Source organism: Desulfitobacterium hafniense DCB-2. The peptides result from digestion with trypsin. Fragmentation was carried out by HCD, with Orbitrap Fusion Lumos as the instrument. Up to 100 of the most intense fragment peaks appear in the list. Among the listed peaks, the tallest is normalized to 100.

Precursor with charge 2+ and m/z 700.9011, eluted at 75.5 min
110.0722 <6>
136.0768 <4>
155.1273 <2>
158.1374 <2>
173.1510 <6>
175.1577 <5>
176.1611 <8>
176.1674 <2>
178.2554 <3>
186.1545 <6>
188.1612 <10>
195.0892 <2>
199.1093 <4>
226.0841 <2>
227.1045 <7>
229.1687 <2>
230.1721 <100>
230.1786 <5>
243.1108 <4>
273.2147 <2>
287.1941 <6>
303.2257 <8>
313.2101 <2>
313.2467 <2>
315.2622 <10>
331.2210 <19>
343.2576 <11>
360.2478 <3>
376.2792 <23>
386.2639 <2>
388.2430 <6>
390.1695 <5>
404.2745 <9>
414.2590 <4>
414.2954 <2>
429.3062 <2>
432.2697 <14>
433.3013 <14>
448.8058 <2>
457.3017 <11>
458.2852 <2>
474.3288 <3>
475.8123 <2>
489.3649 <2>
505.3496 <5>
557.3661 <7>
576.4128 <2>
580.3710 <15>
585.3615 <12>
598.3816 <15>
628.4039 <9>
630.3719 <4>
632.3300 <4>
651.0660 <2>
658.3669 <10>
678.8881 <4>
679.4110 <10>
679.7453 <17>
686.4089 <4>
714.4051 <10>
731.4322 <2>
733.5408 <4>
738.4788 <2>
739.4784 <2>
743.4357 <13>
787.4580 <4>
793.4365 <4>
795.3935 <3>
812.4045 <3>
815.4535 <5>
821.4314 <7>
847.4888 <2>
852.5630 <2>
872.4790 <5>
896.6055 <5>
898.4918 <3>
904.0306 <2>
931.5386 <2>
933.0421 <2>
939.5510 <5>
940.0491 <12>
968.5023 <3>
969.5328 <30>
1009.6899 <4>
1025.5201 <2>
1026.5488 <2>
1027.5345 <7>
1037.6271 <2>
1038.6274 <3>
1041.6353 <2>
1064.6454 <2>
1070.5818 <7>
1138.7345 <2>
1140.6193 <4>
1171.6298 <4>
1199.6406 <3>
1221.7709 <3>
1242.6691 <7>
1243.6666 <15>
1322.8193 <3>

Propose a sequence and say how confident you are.
[+229.1629]-TTPEYFGK[+229.1629] (99%)

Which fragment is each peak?
376.2792 y1; 433.3013 y2; 580.3710 y3; 743.4357 y4; 872.4790 y5; 969.5328 y6; 1070.5818 y7; 331.2210 b1; 432.2697 b2; 658.3669 b4; 821.4314 b5; 968.5023 b6; 1025.5201 b7; 414.2590 b2-H2O; 303.2257 a1; 404.2745 a2; 630.3719 a4; 793.4365 a5; 390.1695 int. PEY; 136.0768 Imm-Y; 230.1721 intact tag

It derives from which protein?
Arylsulfotransferase (Dhaf_0171, B8FZF6), residues 129 to 136.